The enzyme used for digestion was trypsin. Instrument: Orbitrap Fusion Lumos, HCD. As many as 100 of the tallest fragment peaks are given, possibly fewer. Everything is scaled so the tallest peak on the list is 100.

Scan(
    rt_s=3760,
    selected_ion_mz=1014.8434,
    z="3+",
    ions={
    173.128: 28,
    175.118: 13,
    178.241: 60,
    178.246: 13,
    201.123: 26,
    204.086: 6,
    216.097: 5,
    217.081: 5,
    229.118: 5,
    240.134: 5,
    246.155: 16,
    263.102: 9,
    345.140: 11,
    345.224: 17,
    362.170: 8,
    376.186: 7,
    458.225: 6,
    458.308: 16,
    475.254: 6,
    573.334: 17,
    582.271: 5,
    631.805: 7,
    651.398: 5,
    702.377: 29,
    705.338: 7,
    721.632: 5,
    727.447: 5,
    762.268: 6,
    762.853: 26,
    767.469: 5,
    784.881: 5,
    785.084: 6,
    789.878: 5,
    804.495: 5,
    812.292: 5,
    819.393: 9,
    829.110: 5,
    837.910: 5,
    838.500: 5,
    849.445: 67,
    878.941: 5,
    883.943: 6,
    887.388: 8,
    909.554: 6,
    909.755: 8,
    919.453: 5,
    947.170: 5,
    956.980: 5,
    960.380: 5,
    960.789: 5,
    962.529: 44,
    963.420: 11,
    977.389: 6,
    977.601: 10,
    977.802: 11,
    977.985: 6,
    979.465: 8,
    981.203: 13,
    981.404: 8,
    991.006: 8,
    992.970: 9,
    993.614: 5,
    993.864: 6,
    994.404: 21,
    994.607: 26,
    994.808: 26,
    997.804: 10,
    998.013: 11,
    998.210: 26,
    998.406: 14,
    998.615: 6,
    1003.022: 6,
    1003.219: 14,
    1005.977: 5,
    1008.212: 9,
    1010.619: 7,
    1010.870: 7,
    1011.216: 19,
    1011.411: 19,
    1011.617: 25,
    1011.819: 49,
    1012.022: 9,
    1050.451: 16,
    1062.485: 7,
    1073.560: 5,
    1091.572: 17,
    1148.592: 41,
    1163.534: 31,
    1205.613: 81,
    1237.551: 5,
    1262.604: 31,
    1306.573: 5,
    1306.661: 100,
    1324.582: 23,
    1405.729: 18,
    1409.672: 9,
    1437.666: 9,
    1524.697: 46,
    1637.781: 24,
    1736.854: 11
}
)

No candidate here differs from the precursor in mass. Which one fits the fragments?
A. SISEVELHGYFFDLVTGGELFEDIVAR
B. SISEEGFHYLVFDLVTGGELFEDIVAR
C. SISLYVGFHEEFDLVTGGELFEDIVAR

SISEEGFHYLVFDLVTGGELFEDIVAR, labeled B. Matched b and y ions per candidate: 24 for A, 28 for B and 24 for C.

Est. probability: 0.99
Fragment assignments:
  173.13 a2
  175.12 y1
  201.12 b2
  216.10 int(TGG)
  217.08 int(SE)
  229.12 int(DL)
  246.16 y2
  263.10 int(FD)
  345.14 int(TGGE)
  345.22 y3
  362.17 int(VFD)
  376.19 int(FDL)
  458.31 y4
  475.25 int(LVFD)
  573.33 y5
  582.27 b10^2
  631.81 b11^2
  702.38 y6
  705.34 b12^2
  762.85 b13^2
  819.39 b14^2
  849.45 y7
  887.39 b8
  919.45 b16^2
  962.53 y8
  1050.45 b9
  1073.56 y9-H2O
  1091.57 y9
  1148.59 y10
  1163.53 b10
  1205.61 y11
  1262.60 b11
  1306.66 y12
  1405.73 y13
  1409.67 b12
  1524.70 b13
  1637.78 b14
  1736.85 b15